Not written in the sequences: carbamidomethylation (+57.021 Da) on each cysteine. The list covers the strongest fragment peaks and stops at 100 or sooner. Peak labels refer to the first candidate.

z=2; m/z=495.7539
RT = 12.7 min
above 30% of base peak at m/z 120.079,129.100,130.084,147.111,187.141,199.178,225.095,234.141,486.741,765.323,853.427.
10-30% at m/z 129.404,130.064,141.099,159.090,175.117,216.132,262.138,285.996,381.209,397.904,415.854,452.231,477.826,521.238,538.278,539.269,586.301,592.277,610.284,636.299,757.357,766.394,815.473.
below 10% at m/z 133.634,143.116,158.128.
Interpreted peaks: F immonium 120.08, y1-H2O 129.10, y1-NH3 130.08, y1 147.11, y2-H2O 216.13, b2 225.10, y2 234.14, y3 381.21, p-H2O++ 486.74, b5-H2O 521.24, y5 539.27, b6-H2O 592.28, b6 610.28, b7 757.36, y7 766.39, y8 853.43
Assignment: HSNLSAFSK, 0.99
PTMs: none
Elemental formula: C43H67N13O14
Monoisotopic mass: 989.4930 Da
Matched intensity: 51%
Cleavages seen: 6 of 8
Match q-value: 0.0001
Neutral mass: 989.493 Da

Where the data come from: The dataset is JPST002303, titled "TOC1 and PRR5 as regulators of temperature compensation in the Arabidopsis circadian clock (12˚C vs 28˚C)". The analysed material came from Arabidopsis thaliana. Digestion was done with trypsin. Recorded with HCD fragmentation (instrument: Orbitrap Exploris 480).